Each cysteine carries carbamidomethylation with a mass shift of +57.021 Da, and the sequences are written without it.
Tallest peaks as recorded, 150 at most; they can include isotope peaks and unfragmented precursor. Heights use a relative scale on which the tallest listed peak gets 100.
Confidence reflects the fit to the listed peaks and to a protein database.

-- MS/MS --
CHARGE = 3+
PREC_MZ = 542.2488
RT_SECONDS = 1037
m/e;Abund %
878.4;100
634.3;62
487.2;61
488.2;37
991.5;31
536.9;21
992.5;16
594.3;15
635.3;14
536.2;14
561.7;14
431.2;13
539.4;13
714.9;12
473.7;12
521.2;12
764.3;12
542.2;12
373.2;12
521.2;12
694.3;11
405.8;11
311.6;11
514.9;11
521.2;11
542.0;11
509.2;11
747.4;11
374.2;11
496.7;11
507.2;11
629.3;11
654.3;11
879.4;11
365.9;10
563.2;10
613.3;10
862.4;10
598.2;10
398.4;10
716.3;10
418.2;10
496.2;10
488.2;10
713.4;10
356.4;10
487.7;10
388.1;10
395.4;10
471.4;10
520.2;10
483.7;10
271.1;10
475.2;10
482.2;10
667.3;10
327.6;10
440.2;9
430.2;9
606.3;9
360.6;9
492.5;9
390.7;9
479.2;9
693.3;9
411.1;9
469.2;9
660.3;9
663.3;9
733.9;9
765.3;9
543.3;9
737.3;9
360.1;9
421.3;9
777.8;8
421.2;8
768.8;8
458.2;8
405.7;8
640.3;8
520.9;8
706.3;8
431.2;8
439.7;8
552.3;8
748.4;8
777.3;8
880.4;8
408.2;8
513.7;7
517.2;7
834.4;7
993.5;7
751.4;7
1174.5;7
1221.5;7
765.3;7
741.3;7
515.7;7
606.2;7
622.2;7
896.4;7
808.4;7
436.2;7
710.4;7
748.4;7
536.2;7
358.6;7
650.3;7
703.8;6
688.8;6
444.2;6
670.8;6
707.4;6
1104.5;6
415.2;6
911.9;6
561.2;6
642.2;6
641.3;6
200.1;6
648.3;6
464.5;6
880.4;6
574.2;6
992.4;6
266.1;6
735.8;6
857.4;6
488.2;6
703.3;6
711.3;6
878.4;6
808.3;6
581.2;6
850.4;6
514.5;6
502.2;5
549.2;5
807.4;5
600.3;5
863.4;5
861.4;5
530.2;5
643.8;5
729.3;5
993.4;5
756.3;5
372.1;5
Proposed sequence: AFSHYSANLM[Oxidation]GPEGK (99%)
Modifications: oxidation on M10
Molecular formula: C71H105N19O23S
Theoretical neutral mass: 1623.7351 Da
Precursor mass error: -6.5 ppm
Intensity explained: 26%
Cleavages seen: 10 of 14
Order taken from the database: H4-Y5, P12-K15
Annotation: y4 430.2 | y5 487.2 | y6 634.3 | y7 747.4 | y8 861.4 | y12^2+ 660.3 | y13^2+ 703.8 | y14^2+ 777.8 | b5 606.3 | b6 693.3 | b7 764.3 | b8 878.4 | b8^2+ 439.7 | b9 991.5 | b9^2+ 496.7 | b11^2+ 598.2 | y5-H2O 469.2 | y6 13C 635.3 | y7 13C 748.4 | b9 13C 992.4

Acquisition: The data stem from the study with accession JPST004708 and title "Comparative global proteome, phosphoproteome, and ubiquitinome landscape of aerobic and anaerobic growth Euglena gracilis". The sample was taken from Euglena gracilis. Recorded for this sample: strain: NIES-48; material: cells; treatment: anaerobic (sealed, dark, no shaking, 2 days); medium: nitrogen-free modified Cramer-Myers medium pH 3.5; extract: K-epsilon-GG ubiquitin remnant peptide enrichment; method: timsTOF HT, 60 min gradient, DDA. The digestion used trypsin. Fragment tolerance: 0.5 m/z.